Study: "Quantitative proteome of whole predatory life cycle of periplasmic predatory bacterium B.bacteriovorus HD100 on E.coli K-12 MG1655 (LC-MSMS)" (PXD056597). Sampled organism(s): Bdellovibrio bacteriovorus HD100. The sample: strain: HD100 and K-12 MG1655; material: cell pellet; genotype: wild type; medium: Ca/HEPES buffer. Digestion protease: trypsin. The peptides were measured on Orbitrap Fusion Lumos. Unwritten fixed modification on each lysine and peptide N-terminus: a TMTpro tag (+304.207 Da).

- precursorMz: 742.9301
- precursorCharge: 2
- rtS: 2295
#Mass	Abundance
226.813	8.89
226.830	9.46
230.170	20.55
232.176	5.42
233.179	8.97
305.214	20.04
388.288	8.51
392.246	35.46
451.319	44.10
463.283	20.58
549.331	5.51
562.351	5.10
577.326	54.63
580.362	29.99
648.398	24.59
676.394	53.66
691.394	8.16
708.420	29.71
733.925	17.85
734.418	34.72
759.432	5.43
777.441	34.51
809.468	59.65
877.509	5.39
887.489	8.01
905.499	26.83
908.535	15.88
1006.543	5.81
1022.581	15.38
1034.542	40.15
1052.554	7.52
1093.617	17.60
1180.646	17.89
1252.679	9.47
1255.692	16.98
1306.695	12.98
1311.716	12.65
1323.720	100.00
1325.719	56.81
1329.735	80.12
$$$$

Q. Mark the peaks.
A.
- 809.468: y4
- 577.326: b3
- 676.394: b4
- 451.319: y1
- 1034.542: b7
- 392.246: b1
- 734.418: parent-NH3^2
- 777.441: b5
- 580.362: y2
- 708.420: y3
- 905.499: b6
- 648.398: a4
- 463.283: b2
- 305.214: whole tag
- 733.925: parent-H2O^2
- 1093.617: y7
- 908.535: y5
- 1022.581: y6
- 691.394: y3-NH3
- 887.489: b6-H2O
- 1006.543: a7
- 549.331: a3
- 759.432: b5-H2O
- 877.509: a6
- 562.351: y2-H2O

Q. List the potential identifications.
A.
1. SANVTQEK (0.99)

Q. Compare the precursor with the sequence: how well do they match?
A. Using the theoretical m/z of 742.9319, one obtains an error of -2.4 ppm.

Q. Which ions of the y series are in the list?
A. y1, y2, y3, y4, y5, y6 and y7.

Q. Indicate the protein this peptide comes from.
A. Cell wall surface anchor family protein (Bd2872, Q6MJA9), residues 186 to 193.